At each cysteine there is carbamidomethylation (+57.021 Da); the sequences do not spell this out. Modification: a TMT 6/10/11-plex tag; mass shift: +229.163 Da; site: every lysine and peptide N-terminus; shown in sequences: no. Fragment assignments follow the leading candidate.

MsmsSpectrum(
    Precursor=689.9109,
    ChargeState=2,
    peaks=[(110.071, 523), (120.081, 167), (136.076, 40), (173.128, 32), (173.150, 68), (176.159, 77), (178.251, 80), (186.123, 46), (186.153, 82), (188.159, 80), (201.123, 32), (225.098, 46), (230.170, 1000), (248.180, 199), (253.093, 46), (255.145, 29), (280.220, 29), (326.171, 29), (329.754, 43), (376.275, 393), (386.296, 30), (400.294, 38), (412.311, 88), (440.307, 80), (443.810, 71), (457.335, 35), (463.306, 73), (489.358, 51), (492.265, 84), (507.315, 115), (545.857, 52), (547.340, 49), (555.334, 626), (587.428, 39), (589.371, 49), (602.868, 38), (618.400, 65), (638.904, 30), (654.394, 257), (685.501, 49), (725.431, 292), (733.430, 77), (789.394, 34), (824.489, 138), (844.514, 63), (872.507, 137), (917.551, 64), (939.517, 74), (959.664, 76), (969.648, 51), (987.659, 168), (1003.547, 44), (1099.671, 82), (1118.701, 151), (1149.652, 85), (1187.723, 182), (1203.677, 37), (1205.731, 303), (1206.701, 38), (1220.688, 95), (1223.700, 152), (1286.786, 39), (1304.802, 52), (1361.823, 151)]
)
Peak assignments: 376.275 (y1 +K) | 507.315 (y2 +M) | 824.489 (y5 +VAF) | 939.517 (y6 +D) | 440.307 (b2 +PL) | 555.334 (b3 +D) | 872.507 (b6 +VAF) | 1003.547 (b7 +M) | 412.311 (a2) | 844.514 (a6) | 120.081 (Imm-F) | 230.170 (tag ion)
Proposed peptide: PLDVAFMK (0.99)
Modifications: only the fixed ones; Elemental formula: C59[13C]8H109N11[15N]2O15S; Calculated mass: 1377.8096 Da; Bond coverage: 4 of 7; Taxon: Homo sapiens; Observed mass: 1377.807 Da; Residues the ladder does not order: P1-L2, V4-F6

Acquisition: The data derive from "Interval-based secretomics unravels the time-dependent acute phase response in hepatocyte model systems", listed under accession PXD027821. The biological material was derived from Homo sapiens. The study measures time-resolved protein secretion of the hepatocyte cell lines HepG2 and HepaRG after acute-phase stimulation with IL1b or IL6, using short serum-free collection windows over several days. It also tests ADAM and matrix metalloprotease inhibitors, such as TAPI-0, for their effect on cell surface shedding. Samples were multiplexed with TMT labels. Recorded for this sample: material: secretome (cell culture supernatant). The proteins had been digested by trypsin. The spectra were recorded on Q Exactive.